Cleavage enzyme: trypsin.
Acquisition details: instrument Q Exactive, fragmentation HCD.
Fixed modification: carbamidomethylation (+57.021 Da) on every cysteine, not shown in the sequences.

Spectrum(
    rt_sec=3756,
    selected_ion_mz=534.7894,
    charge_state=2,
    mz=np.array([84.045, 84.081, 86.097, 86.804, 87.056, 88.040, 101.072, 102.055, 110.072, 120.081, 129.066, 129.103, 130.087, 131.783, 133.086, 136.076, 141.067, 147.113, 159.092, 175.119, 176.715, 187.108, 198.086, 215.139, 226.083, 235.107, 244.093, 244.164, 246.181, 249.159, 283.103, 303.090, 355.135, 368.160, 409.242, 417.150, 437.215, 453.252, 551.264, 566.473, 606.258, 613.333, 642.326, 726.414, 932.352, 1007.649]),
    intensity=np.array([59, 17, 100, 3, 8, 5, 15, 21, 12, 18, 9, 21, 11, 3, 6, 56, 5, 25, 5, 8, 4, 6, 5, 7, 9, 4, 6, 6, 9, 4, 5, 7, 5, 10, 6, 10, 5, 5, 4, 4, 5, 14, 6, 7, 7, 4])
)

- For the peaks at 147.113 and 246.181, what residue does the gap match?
  The separation is 99.068, consistent with valine (V) at residue mass 99.068.

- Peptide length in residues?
  It contains 9 residues.

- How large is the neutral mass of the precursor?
  1067.564 Da, found by subtracting 1.00728 from the m/z and multiplying the difference by 2.

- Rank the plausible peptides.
  QDVLGFYVK (99%)

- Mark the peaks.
  84.045 is Q-NH3 immonium, 84.081 is K-NH3 immonium, 86.097 is L/I immonium, 88.040 is D immonium, 101.072 is a1, 120.081 is F immonium, 129.103 is y1-H2O, 130.087 is y1-NH3, 136.076 is Y immonium, 147.113 is y1, 226.083 is b2-H2O, 244.093 is b2, 246.181 is y2, 368.160 is internal-GFY, 409.242 is y3, 613.333 is y5, 642.326 is b6-H2O, 726.414 is y6

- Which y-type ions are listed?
  y1, y2, y3, y5 and y6.